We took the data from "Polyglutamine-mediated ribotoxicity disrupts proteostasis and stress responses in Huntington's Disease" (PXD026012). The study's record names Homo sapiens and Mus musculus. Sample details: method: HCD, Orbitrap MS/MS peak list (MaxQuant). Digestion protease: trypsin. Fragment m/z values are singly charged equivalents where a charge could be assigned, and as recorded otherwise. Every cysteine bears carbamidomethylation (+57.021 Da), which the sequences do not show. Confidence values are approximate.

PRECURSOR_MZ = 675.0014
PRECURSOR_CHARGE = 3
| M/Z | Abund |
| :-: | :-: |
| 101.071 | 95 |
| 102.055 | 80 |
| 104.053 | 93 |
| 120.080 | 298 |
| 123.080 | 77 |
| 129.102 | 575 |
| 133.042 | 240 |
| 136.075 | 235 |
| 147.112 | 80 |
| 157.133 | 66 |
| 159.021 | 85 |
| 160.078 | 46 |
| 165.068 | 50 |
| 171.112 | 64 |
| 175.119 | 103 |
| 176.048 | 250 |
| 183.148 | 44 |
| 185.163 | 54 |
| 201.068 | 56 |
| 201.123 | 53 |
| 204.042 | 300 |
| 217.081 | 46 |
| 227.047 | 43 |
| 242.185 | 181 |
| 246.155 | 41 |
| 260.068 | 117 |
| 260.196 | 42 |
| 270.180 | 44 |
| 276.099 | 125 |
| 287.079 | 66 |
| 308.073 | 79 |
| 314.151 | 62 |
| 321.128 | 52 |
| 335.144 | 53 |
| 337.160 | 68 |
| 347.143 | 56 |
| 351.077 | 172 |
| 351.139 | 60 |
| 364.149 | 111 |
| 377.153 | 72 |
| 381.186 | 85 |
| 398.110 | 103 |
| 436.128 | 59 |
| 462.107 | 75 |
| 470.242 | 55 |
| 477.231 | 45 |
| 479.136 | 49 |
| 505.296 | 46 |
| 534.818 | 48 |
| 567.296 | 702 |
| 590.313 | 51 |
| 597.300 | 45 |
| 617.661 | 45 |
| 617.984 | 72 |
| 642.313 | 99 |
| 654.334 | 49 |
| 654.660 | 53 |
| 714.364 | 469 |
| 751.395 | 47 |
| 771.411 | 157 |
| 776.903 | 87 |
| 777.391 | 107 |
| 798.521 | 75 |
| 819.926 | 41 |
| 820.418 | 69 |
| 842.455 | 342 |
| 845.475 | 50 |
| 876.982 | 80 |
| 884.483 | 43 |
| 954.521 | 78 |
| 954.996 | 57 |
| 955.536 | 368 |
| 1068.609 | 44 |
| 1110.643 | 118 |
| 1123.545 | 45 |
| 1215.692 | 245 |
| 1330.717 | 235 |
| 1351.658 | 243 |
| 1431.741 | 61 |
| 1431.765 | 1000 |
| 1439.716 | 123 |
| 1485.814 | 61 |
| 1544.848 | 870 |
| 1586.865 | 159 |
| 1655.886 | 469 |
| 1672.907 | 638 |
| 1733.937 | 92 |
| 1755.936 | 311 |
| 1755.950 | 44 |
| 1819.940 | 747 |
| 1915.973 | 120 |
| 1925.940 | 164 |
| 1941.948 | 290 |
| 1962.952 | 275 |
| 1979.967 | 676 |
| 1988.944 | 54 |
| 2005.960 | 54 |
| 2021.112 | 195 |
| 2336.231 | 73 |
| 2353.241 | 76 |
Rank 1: [+43.0058]-CM[+15.9949]QLTDFILKFPHSAR (0.90)
PTMs: carbamylation on the N-terminus and oxidation on M2
Calculated monoisotopic mass: 2021.9815 Da
Explained intensity: 54%
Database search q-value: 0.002
Neutral mass: 2021.982 Da
Residues the ladder does not order: H13-S14
Peaks accounted for: 1431.765 y12; 1544.848 y13; 1819.940 y15; 567.296 y5; 1672.907 y14; 714.364 y6; 1655.886 y14-NH3; 955.536 y8; 842.455 y7; 204.042 b1; 120.080 Imm-F; 176.048 a1; 1215.692 y10; 133.042 Imm-C(cam); 1330.717 y11; 242.185 int LK; 351.077 b2; 276.099 int M[+15.9949]Q; 364.149 int TDF; 175.119 y1; 101.071 Imm-Q; 104.053 Imm-M; 462.107 b3-NH3; 287.079 b2-CH4SO; 470.242 y4; 479.136 b3; 534.818 y9++; 217.081 int TD; 477.231 int LTDF; 1755.950 y15-CH4SO; 246.155 y2